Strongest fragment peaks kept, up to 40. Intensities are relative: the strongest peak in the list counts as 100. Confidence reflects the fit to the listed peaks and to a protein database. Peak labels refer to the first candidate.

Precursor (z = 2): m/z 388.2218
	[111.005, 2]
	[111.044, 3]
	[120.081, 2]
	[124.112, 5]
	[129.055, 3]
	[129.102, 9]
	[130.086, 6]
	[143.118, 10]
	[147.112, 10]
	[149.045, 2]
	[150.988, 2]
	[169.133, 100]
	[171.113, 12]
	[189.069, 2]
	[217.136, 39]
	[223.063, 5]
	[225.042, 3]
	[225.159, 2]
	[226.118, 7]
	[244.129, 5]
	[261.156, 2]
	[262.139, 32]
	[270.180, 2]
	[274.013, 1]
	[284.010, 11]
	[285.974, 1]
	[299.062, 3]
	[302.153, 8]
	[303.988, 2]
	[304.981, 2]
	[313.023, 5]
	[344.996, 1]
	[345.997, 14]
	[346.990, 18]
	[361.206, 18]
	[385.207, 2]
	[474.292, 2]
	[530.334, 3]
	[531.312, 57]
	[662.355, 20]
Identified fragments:
147.112  y1+
262.139  y2+
361.206  y3+
474.292  y4+
531.312  y5+
662.355  y6+
302.153  b3+
129.102  y1-H2O+
130.086  y1-NH3+
244.129  y2-H2O+
217.136  a2+
143.118  internal GI-CO
171.113  internal GI
189.069  internal MG
270.180  internal GIV
385.207  internal GIVN(deam)
Peptide candidates:
1. LMGIVN(deam)K (very high, 99%)
Modified residues: deamidation on N6
Formula: C34H62N8O10S
Theoretical neutral mass: 774.4310 Da
Bonds covered: 6 of 6
From protein: DNA-directed RNA polymerase I subunit RPA43 (POLR1F, Q3B726)
Position in protein: 131-137
Protein's organism: Homo sapiens
Neutral mass: 774.429 Da
Order not shown by the fragments: none

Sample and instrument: Sample: Homo sapiens. The digesting enzyme was trypsin. Note that fragmentation was by HCD.